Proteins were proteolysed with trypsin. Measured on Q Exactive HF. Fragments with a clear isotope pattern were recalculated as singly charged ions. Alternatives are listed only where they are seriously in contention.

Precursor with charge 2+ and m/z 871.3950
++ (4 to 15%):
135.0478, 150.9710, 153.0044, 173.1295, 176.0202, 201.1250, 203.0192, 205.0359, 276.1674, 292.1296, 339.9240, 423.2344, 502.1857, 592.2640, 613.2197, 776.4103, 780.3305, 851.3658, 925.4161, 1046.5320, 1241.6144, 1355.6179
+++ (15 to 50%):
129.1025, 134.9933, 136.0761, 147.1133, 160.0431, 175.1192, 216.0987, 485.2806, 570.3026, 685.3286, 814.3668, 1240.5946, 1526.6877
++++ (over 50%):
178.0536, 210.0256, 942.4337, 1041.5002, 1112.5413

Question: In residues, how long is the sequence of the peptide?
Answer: 15 amino acid residues.

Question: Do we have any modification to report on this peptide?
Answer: No modification to report.

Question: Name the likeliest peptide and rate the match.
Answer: SQGNDQAVQEDFFTR, 99%

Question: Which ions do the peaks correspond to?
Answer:
942.4337 → y7
1112.5413 → y9
1041.5002 → y8
570.3026 → y4
814.3668 → y6
175.1192 → y1
216.0987 → b2
1526.6877 → y13
1240.5946 → y10
685.3286 → y5
1355.6179 → y11
423.2344 → y3
276.1674 → y2
925.4161 → y7-NH3
502.1857 → b5
613.2197 → b6-NH3

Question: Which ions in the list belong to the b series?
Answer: b2 and b5.

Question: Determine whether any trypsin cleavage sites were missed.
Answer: No.

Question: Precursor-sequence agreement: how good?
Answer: The calculated m/z equals 871.3924; accordingly, the error equals +2.9 ppm.

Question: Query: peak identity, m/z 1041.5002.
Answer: m/z 1041.5002 is assigned as y8, that is, the last 8 residues (VQEDFFTR), charge 1+.